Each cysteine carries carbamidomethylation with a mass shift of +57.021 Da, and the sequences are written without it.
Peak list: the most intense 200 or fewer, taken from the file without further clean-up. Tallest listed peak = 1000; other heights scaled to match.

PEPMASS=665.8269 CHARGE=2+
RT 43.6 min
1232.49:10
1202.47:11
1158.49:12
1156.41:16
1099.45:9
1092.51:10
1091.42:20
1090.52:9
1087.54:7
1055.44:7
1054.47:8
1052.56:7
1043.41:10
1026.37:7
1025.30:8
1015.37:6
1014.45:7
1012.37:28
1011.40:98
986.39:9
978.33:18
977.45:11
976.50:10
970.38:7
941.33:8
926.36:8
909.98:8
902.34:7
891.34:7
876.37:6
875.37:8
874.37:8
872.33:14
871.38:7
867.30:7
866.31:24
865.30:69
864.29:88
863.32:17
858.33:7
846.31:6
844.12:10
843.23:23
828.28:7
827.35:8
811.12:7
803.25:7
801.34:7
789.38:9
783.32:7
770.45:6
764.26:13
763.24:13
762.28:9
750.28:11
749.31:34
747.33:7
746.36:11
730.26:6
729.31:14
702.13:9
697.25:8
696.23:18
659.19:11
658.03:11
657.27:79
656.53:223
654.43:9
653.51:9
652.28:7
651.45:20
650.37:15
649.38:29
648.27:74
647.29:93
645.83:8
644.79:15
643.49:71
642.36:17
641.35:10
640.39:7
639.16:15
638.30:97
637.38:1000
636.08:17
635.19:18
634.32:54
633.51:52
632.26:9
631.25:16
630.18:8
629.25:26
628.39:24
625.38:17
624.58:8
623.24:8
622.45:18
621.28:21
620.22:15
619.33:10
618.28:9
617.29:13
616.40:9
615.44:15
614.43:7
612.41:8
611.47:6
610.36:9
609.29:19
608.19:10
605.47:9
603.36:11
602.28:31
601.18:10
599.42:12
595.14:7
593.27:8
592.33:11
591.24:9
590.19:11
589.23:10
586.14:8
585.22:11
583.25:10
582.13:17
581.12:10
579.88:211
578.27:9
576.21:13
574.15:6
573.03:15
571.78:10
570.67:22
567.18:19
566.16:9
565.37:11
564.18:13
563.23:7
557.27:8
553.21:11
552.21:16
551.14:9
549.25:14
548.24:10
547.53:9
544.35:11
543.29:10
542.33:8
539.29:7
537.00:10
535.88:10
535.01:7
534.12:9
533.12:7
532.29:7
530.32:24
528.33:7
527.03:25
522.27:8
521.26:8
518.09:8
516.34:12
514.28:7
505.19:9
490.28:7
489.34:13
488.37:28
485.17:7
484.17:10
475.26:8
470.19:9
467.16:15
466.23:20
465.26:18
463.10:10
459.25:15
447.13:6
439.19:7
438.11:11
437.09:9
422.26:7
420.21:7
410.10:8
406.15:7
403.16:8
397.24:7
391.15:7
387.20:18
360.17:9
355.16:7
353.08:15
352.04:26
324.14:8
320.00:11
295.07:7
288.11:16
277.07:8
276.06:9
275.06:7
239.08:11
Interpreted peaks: 488.37 is y4, 602.28 is y5, 749.31 is y6, 864.29 is y7, 1011.40 is y8, 579.88 is y9^2+, 843.23 is b7, 570.67 is y9-18^2+, 656.53 is prec-18^2+, 603.36 is y5 isotope, 750.28 is y6 isotope, 844.12 is b7 isotope, 1012.37 is y8 isotope
Call: TAM(ox)FDFNTVLR, confident
Chemical formula: C59H91N15O18S; Monoisotopic mass: 1329.6387 Da; Mass error: +0.4 ppm; Share of listed intensity explained: 19%; Cleavages seen: 6 of 10; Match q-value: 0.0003; Order not shown by the fragments: T1-A2, T8-R11

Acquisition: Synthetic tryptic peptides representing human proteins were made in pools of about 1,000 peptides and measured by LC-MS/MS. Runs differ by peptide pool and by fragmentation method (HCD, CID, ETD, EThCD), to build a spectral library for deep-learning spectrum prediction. Recorded for this sample: run type: standard; material: synthetic tryptic peptide pool. Precursors were fragmented using CID; instrument: Orbitrap Fusion ETD. Low-resolution MS/MS; allow 0.5 m/z on fragment masses. These are synthetic peptides, not a digest.